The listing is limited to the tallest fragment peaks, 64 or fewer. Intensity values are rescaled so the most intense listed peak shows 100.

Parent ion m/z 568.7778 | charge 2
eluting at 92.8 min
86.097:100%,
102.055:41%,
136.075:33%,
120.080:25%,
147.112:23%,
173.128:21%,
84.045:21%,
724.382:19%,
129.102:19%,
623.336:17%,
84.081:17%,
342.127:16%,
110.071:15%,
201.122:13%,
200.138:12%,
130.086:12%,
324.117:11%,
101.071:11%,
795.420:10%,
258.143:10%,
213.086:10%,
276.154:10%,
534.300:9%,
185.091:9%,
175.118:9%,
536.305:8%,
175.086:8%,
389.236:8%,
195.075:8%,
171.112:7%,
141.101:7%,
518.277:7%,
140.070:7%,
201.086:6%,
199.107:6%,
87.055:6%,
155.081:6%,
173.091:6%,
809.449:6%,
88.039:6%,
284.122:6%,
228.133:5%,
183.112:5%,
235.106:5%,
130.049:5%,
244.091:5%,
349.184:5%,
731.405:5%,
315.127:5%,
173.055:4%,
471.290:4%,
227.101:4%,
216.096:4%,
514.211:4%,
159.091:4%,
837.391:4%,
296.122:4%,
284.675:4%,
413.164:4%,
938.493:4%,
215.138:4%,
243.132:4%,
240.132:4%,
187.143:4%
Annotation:
ion	m/z
y1	147.112
y2	276.154
y3	389.236
y4	536.305
y5	623.336
y6	724.382
y7	795.420
b2	213.086
b3	342.127
b4	413.164
b5	514.211
y1-H2O	129.102
y1-NH3	130.086
y2-H2O	258.143
b2-H2O	195.075
b3-H2O	324.117
a1	84.045
a2	185.091
int. AT-H2O	155.081
int. AT	173.091
int. EA	201.086
int. LE-CO	215.138
int. SF	235.106
int. LE	243.132
immonium K-NH3	84.081
immonium L/I	86.097
immonium Q	101.071
immonium E	102.055
immonium F	120.080
Candidate peptides:
1. [Gln->pyro-Glu]-QTEATSFLEK (0.99)
PTMs: cyclisation to pyroglutamate on the N-terminus
Error: +1.2 ppm
Explained intensity: 63%
Cleavages seen: 8 of 9
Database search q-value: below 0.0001
Observed mass: 1135.541 Da
Order taken from the database: Q1-T2

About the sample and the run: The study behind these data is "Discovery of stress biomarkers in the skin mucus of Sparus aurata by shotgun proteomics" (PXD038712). Biological source: Sparus aurata. Recorded for this sample: material: skin mucus; treatment: hypoxia. The enzyme used for digestion was trypsin. Mass spectrometer: Q Exactive.